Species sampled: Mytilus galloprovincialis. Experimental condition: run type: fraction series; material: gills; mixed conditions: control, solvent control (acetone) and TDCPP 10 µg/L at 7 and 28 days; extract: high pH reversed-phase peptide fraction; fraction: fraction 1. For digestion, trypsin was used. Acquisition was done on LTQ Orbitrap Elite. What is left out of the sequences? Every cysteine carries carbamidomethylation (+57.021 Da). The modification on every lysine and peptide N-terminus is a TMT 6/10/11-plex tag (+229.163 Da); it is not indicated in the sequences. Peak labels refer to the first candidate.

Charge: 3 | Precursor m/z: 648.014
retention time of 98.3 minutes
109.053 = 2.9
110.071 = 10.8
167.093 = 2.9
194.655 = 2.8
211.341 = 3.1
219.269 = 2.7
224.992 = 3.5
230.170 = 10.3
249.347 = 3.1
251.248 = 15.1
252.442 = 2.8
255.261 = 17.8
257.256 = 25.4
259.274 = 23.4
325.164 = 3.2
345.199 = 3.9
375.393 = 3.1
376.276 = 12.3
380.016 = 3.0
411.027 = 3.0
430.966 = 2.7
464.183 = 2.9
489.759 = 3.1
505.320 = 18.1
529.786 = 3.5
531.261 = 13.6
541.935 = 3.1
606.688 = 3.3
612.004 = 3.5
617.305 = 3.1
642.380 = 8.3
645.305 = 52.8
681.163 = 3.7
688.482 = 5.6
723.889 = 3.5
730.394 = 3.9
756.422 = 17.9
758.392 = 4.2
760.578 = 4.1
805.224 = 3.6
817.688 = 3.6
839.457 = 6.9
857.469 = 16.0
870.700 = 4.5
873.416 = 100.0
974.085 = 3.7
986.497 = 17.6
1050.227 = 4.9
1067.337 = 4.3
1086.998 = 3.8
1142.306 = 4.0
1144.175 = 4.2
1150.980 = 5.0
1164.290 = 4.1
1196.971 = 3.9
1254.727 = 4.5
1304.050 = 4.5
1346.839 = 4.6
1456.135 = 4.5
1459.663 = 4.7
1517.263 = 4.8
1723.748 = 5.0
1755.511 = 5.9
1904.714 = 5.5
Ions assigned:
mz,ion
376.276,y1
505.320,y2
642.380,y3
756.422,y5
857.469,y6
345.199,b1
531.261,b3
645.305,b4
758.392,b5
873.416,b6
986.497,b7
839.457,y6-H2O
730.394,a5
110.071,imm. H
230.170,whole tag
Top candidate: DADNIDLVTGGHEK (0.99)
Modifications: only the fixed ones; Formula: C77[13C]8H138N20[15N]2O29; Calculated mass: 1941.0209 Da; Intensity explained: 54%; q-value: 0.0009; Organism: Mytilus galloprovincialis; Precursor neutral mass: 1941.020 Da